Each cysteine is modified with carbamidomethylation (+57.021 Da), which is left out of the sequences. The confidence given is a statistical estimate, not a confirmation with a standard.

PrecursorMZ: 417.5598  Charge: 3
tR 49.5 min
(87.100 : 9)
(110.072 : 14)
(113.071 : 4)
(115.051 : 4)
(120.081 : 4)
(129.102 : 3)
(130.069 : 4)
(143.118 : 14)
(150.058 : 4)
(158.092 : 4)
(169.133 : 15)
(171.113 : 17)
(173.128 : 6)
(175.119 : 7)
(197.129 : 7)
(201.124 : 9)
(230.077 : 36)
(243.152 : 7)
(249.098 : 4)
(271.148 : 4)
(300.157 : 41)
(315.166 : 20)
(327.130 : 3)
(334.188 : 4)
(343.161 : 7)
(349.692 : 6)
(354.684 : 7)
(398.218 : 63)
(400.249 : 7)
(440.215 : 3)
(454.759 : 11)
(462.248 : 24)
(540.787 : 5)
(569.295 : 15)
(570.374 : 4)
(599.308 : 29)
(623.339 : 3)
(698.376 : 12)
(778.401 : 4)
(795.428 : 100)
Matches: {"LGGDIPVHGVMR": "99%"}
Share of listed intensity explained: 84%; Bond coverage: 8 of 11; Neutral mass: 1249.658 Da
Fragment ions:
175.12  y1
462.25  y4
599.31  y5
300.16  y5++
698.38  y6
349.69  y6++
795.43  y7
398.22  y7++
454.76  y8++
540.79  y10++
569.30  y11++
171.11  b2
343.16  b4
158.09  y1-NH3
778.40  y7-NH3
143.12  a2
315.17  a4
115.05  internal-GG
169.13  internal-PV-CO
197.13  internal-PV
230.08  internal-GGD
334.19  internal-PVH
110.07  imm. H

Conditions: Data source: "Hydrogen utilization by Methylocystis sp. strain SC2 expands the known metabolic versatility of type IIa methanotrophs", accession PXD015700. Derived from Methylocystis hydrogenophila. Experimental condition: strain: SC2; material: cells. The protein sample was treated with trypsin for digestion. The mass spectrometer was Q Exactive.